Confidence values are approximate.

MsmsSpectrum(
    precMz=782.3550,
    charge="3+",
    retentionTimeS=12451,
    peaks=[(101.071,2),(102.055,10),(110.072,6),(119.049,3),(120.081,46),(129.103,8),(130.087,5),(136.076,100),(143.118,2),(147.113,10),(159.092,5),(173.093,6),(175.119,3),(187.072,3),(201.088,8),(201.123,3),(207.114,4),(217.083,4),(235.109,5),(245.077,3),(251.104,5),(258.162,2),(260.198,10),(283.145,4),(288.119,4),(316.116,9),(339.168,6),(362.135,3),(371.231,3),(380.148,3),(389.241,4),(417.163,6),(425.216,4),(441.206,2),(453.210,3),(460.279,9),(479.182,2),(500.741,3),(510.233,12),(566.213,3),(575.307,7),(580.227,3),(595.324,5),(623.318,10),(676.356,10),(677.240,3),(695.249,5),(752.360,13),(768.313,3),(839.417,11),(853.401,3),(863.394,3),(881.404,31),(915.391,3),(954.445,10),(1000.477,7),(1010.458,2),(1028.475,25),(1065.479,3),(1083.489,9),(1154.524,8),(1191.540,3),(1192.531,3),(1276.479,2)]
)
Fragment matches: 136.076 = immonium Y, 120.081 = immonium F, 881.404 = b8, 1028.475 = b9, 752.360 = b7, 510.233 = b5, 839.417 = y7, 676.356 = y6, 954.445 = y8, 623.318 = b6, 147.113 = y1, 260.198 = y2, 102.055 = immonium E, 1083.489 = y9, 460.279 = y4, 316.116 = int. AED, 129.103 = y1-H2O, 1154.524 = y10, 201.088 = int. AE, 1000.477 = a9, 575.307 = y5, 110.072 = immonium H, 173.093 = int. AE-CO, 417.163 = int. TDAE, 595.324 = a6, 130.087 = y1-NH3, 235.109 = int. YA, 207.114 = int. YA-CO, 288.119 = int. TDA, 425.216 = a4, 217.083 = int. TD, 389.241 = y3, 380.148 = int. DYT, 371.231 = y3-H2O, 1191.540 = b10, 863.394 = b8-H2O, 453.210 = b4, 1065.479 = y9-H2O, 245.077 = int. ED, 201.123 = b2, 187.072 = int. DA, 362.135 = int. DYT-H2O, 1010.458 = b9-H2O, 479.182 = int. YAED, 441.206 = b8++
Peptide candidates: {"LSDHGIEEFYAEDYTDAEIK": 0.99}
Modified residues: none
Formula: C104H149N23O39
Neutral mass: 2344.043 Da
Order taken from the database: L1-S2, D3-H4

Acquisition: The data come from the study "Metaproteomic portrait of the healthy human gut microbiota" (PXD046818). Sample conditions: organism: human gut metagenome; material: feces; clinical group: healthy. Digestion enzyme: trypsin. For these measurements the instrument was orbitrap and fragmentation was done by HCD.